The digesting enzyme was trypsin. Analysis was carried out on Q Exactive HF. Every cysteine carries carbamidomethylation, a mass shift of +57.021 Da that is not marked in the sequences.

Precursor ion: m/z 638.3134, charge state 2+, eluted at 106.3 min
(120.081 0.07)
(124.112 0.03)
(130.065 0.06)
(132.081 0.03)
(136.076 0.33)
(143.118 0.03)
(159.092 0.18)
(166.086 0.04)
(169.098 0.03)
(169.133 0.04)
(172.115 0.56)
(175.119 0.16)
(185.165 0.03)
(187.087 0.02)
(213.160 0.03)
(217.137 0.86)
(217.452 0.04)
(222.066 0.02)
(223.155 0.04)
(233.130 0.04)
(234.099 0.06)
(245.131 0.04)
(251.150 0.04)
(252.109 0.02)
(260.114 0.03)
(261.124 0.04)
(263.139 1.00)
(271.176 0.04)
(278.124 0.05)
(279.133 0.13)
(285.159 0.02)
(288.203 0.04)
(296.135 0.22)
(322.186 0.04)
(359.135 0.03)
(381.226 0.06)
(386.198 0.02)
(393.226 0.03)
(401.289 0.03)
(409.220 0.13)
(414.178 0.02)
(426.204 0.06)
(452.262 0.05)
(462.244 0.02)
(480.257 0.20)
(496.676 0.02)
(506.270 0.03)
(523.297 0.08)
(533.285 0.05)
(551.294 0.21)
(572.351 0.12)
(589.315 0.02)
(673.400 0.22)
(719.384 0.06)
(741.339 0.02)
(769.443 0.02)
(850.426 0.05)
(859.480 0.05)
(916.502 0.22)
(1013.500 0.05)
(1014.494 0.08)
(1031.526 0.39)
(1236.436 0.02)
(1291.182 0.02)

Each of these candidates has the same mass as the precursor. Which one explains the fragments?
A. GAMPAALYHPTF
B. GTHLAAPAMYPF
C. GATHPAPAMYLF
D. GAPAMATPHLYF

Answer: B
Matched b and y ion counts: 1 for A, 9 for B, 1 for C and 1 for D.

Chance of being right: 99%
Annotation: 263.139: y2, 136.076: Y immonium, 296.135: b3, 551.294: b6, 480.257: b5, 409.220: b4, 523.297: a6, 120.081: F immonium, 381.226: a4, 719.384: b8, 426.204: y3, 850.426: b9, 452.262: a5, 278.124: b3-H2O, 533.285: b6-H2O, 245.131: y2-H2O, 166.086: y1, 322.186: int(HLA), 393.226: int(HLAA), 462.244: b5-H2O